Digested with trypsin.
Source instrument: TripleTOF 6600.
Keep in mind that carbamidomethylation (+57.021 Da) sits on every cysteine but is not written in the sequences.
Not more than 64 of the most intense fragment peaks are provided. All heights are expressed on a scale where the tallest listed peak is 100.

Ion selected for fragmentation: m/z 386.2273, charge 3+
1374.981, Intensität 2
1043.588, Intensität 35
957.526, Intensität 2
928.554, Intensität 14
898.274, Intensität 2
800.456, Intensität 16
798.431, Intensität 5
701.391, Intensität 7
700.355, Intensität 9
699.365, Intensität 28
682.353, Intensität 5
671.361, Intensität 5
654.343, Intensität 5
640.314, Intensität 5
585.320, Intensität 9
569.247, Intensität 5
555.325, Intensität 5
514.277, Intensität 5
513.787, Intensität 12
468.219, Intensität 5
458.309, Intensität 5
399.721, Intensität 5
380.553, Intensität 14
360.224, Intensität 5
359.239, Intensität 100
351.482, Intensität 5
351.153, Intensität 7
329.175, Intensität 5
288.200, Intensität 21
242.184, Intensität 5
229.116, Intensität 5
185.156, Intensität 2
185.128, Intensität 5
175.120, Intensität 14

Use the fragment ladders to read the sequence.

The precursor, m/z 386.2273 with charge state 3+, has neutral mass 1155.660 Da.

Reading the y ions from the C-terminus, with water plus a proton (19.018) as the start:
y1 175.120: +156.102 = R
y2 288.200: +113.080 = L/I
y3 359.239: +71.039 = A
y4 458.309: +99.070 = V
y6 701.391: +243.082 = a gap that could be D + Q, or E + N, or G + W
y7 800.456: +99.065 = V
y8 928.554: +128.098 = K
y9 1043.588: +115.034 = D
What is left from the last y ion to MH+: 113.08 = L/I

b series | from N-terminus | start H+ (1.007):
b2 229.116: +228.109 = a gap that could be D + L/I, or E + V, or M + P
b(n) 585.320: +356.204 = a gap of unknown composition
b(n) 699.365: +114.045 = N
b(n) 798.431: +99.066 = V
MH+ less water exceeds the last b ion by 340.23, corresponding to a gap of unknown composition

The complement of y 701.391 lies 129.04 from b 585.320: E

The peptide LDKVENVAIR is the match, with a theoretical mass of 1155.661 Da. These steps cannot tell L from I.

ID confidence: 99%
Ions assigned: 175.120 [y1], 288.200 [y2], 359.239 [y3], 458.309 [y4], 701.391 [y6], 800.456 [y7], 928.554 [y8], 1043.588 [y9], 229.116 [b2], 585.320 [b5], 699.365 [b6], 798.431 [b7], 399.721 [b7^2], 555.325 [y5-NH3], 513.787 [y9-NH3^2], 682.353 [b6-NH3], 380.553 [precursor-NH3^3], 185.128 [internal AI]